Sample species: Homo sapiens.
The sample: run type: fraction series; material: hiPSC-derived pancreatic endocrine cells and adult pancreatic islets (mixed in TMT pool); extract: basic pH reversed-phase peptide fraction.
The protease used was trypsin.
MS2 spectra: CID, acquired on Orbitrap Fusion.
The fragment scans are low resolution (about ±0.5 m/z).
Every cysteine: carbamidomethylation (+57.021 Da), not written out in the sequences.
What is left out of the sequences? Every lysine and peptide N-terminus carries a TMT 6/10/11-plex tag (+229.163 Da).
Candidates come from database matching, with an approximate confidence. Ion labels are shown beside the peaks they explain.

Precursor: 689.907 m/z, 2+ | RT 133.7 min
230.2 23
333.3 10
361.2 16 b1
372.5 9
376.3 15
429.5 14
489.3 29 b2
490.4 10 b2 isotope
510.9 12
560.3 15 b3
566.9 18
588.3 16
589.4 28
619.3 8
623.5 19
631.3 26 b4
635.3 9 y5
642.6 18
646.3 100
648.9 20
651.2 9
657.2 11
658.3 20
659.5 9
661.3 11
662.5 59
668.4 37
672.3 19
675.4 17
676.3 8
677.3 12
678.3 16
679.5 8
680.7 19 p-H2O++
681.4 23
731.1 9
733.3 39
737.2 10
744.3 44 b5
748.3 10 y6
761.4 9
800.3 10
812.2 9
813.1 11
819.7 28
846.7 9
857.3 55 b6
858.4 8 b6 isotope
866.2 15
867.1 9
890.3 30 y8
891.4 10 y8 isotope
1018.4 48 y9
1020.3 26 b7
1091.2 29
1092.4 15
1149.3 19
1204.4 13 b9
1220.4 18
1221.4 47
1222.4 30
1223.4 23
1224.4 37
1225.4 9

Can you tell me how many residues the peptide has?
10 amino acid residues.

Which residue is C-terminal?
R, that is, arginine.

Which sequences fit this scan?
MQAALLYALR
Posterior probability: 99%

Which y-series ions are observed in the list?
y5, y6, y8 and y9.

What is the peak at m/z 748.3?
m/z 748.3 = y6; the last 6 residues (LLYALR), charge 1+.

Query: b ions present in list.
b1, b2, b3, b4, b5, b6, b7 and b9.